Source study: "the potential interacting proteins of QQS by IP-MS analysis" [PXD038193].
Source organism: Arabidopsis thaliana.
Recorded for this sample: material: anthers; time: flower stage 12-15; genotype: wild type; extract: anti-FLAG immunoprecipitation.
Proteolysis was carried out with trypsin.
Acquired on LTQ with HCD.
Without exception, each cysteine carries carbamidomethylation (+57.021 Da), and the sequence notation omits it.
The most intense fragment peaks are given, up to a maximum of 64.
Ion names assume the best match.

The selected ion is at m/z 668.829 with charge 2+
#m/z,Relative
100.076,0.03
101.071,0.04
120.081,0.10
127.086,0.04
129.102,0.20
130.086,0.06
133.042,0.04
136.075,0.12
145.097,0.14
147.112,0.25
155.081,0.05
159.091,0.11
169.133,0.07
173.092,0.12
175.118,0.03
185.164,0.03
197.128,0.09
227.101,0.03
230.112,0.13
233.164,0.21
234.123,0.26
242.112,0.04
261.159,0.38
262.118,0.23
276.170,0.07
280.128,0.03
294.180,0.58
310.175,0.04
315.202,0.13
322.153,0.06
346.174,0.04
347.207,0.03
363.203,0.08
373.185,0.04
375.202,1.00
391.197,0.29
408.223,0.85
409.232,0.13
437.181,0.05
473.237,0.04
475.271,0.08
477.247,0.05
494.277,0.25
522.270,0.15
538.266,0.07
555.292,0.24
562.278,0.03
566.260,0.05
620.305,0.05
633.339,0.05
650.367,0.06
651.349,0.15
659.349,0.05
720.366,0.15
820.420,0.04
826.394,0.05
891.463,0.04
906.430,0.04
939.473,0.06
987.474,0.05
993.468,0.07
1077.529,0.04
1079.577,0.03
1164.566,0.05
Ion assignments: 147.11 [y1 +K] | 310.18 [y2 +Y] | 473.24 [y3 +Y] | 620.31 [y4 +F] | 820.42 [y6 +TV] | 891.46 [y7 +A] | 1077.53 [y9 +GE] | 1164.57 [y10 +S] | 173.09 [b2 +AT] | 129.10 [y1-H2O] | 130.09 [y1-NH3] | 155.08 [b2-H2O] | 242.11 [b3-H2O] | 145.10 [a2] | 120.08 [Imm-F] | 136.08 [Imm-Y]
Sequence: ATSGEATVFYYK
Estimated probability: 0.90
Alternatives: none found
Modifications: none; Matched intensity: 17%; Bonds covered: 8 of 11; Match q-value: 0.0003; Specificity: one end was not made by the enzyme; Stretches of unproven order: A1-T2, G4-E5, T7-V8